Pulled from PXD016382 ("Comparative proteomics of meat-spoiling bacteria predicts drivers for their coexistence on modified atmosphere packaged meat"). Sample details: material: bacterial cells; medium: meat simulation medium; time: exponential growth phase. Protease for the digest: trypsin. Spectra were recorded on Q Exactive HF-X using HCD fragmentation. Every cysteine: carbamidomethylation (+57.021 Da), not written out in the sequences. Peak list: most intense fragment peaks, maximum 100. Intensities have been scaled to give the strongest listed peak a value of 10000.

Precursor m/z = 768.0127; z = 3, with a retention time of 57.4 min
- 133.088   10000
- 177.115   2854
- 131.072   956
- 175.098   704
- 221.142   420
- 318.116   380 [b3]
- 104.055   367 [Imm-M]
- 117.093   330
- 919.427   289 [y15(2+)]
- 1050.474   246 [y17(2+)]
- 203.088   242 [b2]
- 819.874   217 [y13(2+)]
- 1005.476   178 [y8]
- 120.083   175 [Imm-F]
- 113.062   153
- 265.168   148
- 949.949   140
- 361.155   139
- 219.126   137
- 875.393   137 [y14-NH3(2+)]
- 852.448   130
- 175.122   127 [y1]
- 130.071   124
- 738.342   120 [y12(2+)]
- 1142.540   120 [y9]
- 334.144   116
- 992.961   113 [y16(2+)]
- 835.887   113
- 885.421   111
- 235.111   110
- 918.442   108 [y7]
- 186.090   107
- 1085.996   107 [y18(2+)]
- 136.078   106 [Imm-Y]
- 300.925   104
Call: MADFAQYAFDHSWIEAEDR - very strong
Modified residues: none
Molecular formula: C103H140N26O33S
Calculated monoisotopic mass: 2300.9797 Da
Intensity explained: 15%
Backbone bonds with an ion: 10 of 18